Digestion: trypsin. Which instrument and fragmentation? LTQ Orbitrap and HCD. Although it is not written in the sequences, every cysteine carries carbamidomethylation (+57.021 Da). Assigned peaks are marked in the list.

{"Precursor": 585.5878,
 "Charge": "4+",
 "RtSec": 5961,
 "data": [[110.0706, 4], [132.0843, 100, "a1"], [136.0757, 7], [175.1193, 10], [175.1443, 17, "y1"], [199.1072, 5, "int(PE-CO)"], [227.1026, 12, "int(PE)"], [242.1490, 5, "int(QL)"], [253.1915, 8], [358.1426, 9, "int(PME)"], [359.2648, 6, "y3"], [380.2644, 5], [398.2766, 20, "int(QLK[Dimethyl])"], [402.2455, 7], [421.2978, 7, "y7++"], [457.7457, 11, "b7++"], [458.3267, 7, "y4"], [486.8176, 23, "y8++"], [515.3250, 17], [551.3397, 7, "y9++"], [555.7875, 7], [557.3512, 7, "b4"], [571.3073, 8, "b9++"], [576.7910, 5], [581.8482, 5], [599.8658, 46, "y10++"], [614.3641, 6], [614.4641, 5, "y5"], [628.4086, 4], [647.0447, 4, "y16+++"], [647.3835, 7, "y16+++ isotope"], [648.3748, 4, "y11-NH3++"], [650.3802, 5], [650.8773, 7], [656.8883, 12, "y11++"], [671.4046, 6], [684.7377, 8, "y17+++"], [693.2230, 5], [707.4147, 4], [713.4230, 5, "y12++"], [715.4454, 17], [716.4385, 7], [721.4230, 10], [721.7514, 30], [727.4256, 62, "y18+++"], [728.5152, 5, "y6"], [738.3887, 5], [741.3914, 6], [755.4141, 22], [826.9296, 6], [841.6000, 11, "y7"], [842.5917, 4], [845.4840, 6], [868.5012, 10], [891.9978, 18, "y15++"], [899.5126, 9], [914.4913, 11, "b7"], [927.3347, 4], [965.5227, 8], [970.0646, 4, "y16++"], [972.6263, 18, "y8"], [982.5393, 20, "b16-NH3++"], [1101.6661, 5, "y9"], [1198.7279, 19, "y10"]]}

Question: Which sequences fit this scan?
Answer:
1) [Dimethyl]-MQLK[Dimethyl]PMEINPEMLNK[Dimethyl]VLAK[Dimethyl] | 90%